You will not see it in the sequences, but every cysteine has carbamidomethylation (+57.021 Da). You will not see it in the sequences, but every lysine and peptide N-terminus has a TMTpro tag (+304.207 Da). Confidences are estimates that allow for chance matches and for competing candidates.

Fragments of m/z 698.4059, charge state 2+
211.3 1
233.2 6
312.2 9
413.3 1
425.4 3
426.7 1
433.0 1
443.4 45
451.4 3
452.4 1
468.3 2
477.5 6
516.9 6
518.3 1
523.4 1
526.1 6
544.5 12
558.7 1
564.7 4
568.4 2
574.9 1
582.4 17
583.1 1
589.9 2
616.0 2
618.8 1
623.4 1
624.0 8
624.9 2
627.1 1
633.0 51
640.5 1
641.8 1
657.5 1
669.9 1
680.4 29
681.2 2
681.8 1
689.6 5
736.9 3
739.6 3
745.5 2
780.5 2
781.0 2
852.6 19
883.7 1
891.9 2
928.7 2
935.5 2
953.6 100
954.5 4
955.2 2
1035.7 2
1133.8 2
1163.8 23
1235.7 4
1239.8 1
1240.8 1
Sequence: FASEITPITI - high
Modifications: only the fixed ones
Molecular formula: C59[13C]7H107N11[15N]2O19
Theoretical neutral mass: 1394.7982 Da
Bonds covered: 4 of 9
Protein: Acetyl-CoA acetyltransferase, mitochondrial (Acat1, Q8QZT1)
Position in protein: 228-237
Species: Mus musculus
Peptide ends: one end was not made by the enzyme
Marked peaks:
mz,ion
953.6,b6
443.4,y4
1163.8,b8
852.6,b5
582.4,a3
544.5,y5
233.2,y2
689.6,precursor-H2O^2
954.5,b6 M+1
425.4,y4-H2O
739.6,b4

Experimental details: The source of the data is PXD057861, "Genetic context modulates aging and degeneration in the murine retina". Material from Mus musculus was analysed. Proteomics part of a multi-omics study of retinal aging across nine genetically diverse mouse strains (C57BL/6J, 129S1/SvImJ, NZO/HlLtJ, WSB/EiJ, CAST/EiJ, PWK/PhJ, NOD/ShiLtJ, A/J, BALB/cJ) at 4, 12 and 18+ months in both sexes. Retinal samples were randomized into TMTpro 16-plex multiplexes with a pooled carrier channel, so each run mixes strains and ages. Enzymatic digestion was performed using trypsin. Instrument: Orbitrap Eclipse, CID. MS2 resolution: low (0.5 m/z tolerance).